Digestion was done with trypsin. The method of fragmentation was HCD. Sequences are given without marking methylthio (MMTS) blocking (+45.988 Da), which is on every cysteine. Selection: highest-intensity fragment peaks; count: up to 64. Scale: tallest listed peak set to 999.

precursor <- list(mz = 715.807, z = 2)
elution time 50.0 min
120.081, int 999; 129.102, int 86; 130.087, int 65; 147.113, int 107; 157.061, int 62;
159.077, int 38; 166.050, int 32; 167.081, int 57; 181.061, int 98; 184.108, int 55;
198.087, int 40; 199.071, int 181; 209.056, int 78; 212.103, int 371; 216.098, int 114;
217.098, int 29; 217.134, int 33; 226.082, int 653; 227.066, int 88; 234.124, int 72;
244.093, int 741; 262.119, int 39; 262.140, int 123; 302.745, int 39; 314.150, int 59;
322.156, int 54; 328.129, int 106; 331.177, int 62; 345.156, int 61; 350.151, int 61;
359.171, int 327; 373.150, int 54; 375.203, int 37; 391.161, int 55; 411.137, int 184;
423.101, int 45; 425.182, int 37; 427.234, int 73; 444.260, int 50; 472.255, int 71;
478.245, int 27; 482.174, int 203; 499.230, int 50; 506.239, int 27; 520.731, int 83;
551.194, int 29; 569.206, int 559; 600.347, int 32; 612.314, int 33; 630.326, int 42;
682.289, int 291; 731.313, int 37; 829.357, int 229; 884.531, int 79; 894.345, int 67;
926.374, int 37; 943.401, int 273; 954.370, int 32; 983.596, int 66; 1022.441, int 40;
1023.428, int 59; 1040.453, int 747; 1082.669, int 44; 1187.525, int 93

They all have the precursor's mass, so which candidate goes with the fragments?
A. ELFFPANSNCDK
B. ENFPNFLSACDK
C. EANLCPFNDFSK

Answer: B (ENFPNFLSACDK). b and y ions with a match: 4 for A, 13 for B and 1 for C.

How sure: 99%
Ion assignments:
m/z 147.113: y1
m/z 262.140: y2
m/z 411.137: y3
m/z 482.174: y4
m/z 569.206: y5
m/z 682.289: y6
m/z 829.357: y7
m/z 943.401: y8
m/z 1040.453: y9
m/z 520.731: y9++
m/z 1187.525: y10
m/z 244.093: b2
m/z 391.161: b3
m/z 129.102: y1-H2O
m/z 130.087: y1-NH3
m/z 551.194: y5-H2O
m/z 926.374: y8-NH3
m/z 1022.441: y9-H2O
m/z 1023.428: y9-NH3
m/z 226.082: b2-H2O
m/z 227.066: b2-NH3
m/z 373.150: b3-H2O
m/z 731.313: b6-H2O
m/z 216.098: a2
m/z 159.077: int(SA)
m/z 184.108: int(PN-CO)
m/z 212.103: int(PN)
m/z 234.124: int(NF-CO)
m/z 262.119: int(NF)
m/z 359.171: int(NFP)
m/z 375.203: int(NFL)
m/z 423.101: int(SACD)
m/z 472.255: int(PNFL)
m/z 506.239: int(FPNF)
m/z 630.326: int(PNFLSA)
m/z 120.081: immonium F